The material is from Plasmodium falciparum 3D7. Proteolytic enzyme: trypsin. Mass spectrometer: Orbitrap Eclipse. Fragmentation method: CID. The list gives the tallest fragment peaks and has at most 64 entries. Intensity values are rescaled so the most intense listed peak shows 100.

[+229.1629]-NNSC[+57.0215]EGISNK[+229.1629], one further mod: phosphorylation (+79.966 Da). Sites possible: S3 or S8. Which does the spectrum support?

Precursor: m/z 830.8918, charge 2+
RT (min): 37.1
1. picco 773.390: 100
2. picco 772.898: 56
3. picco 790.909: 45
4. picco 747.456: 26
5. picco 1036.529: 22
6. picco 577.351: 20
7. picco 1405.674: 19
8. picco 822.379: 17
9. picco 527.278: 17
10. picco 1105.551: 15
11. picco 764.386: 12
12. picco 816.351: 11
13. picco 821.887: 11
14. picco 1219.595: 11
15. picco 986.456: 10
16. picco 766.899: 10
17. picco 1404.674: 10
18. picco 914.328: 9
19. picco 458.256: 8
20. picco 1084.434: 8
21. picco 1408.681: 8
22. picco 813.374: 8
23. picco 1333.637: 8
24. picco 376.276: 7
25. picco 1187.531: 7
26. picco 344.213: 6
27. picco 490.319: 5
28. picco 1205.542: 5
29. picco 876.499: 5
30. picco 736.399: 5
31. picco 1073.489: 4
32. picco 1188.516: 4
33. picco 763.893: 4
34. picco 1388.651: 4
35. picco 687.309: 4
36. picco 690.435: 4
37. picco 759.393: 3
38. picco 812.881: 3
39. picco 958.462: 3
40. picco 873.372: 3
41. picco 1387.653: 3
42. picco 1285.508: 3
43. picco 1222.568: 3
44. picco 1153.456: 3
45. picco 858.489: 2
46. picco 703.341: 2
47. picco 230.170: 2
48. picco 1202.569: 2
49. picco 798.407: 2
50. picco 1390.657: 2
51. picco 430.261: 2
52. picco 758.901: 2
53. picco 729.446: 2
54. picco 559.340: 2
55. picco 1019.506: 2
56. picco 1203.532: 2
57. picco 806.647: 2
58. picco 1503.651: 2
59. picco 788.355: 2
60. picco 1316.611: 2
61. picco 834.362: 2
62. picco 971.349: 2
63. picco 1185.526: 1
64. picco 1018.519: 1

S3 carries the modification: [+229.1629]-NNS[+79.9663]C[+57.0215]EGISNK[+229.1629]. The assignment to S3 agrees with y3 at 577.351, y5 at 747.456 and y7 at 1036.529, while the assignment to S8 does not.

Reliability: 0.99
Peak annotations:
ion	m/z
y1	376.276
y2	490.319
y3	577.351
y4	690.435
y5	747.456
y6	876.499
y7	1036.529
y8	1203.532
b1	344.213
b2	458.256
b5	914.328
b6	971.349
b7	1084.434
b9	1285.508
y3-H2O	559.340
y5-H2O	729.446
y6-H2O	858.489
y7-H2O	1018.519
y7-NH3	1019.506
y8-H3PO4	1105.551
y8-H2O	1185.526
y9-H3PO4	1219.595
b3-H3PO4	527.278
b4-H3PO4	687.309
b5-H3PO4	816.351
b6-H3PO4	873.372
b7-H3PO4	986.456
b8-H3PO4	1073.489
b8-H2O	1153.456
b9-H3PO4	1187.531
a2	430.261
precursor-H2O^2+	821.887
precursor-NH3^2+	822.379
cleaved tag	230.170